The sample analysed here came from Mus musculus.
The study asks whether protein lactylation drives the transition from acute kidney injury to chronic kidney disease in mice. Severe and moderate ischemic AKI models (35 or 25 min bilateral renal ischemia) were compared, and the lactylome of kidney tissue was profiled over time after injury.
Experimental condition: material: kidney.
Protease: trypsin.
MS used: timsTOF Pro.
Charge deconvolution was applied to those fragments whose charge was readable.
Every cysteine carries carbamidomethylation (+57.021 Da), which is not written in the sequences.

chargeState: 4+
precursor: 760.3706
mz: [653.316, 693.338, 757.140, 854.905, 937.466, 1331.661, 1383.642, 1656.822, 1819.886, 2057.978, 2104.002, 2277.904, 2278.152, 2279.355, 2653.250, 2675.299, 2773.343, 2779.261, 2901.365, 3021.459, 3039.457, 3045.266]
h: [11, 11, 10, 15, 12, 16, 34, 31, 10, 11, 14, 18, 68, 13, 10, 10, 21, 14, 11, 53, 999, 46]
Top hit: HEVLK(hib)ENGVTHPIDYHTTDYVDEIK - very weak
Neutral mass: 3037.453 Da
Fragment annotation:
1383.642 → y11
854.905 → y14(2+)
2901.365 → y24
2779.261 → b23